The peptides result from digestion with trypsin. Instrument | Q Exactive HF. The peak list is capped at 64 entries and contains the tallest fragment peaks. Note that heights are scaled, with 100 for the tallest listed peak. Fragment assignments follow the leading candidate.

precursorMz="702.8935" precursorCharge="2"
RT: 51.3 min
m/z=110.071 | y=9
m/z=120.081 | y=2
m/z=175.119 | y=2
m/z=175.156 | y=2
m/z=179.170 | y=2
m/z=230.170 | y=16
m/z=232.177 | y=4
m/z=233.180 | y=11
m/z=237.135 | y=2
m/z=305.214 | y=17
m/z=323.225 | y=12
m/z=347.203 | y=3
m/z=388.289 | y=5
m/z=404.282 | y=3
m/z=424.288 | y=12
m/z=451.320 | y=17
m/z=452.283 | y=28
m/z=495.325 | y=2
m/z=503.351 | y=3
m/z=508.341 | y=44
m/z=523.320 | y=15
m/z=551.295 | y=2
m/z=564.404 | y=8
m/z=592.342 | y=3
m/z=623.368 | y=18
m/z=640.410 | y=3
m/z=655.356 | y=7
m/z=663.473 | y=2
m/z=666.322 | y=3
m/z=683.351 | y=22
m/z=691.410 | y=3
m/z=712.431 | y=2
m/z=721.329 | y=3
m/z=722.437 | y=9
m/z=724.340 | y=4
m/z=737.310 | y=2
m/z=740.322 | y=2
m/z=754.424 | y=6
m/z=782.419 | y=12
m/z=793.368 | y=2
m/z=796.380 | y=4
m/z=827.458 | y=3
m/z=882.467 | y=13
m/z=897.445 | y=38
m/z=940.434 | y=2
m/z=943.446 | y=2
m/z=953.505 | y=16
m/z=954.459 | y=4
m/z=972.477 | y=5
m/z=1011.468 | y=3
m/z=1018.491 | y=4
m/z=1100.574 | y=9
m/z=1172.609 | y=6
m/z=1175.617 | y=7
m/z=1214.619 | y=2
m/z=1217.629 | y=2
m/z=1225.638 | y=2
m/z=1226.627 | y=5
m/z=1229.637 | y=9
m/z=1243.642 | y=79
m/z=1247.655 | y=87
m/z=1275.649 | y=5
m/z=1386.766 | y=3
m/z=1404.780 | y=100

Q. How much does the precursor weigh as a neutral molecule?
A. 1403.772 Da, found by subtracting 1.00728 from the m/z and multiplying the difference by 2.

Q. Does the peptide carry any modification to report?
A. Yes, the peptide bears a TMTpro tag on the N-terminus, carbamidomethylation on C3 and a TMTpro tag on K7.

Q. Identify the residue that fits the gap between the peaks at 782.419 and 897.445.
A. Difference 115.026, in line with aspartate (D) (residue mass 115.027).

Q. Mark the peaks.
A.
mz,ion
451.32,y1+
508.34,y2+
623.37,y3+
722.44,y4+
882.47,y5+
953.51,y6+
452.28,b1+
523.32,b2+
683.35,b3+
782.42,b4+
897.45,b5+
954.46,b6+
424.29,a1+
495.33,a2+
655.36,a3+
754.42,a4+
1404.78,p+
120.08,imm(F)
305.21,tag ion

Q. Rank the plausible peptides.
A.
* (tmtpro)-FAC(cam)VDGK(tmtpro): 99%

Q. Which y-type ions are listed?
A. y1, y2, y3, y4, y5 and y6.

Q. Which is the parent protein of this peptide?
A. Clathrin heavy chain 1 (Cltc, P11442), residues 1258 to 1264.

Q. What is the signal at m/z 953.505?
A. The identity of the m/z 953.505 peak is y6+: the last 6 residues (ACVDGK), charge 1+.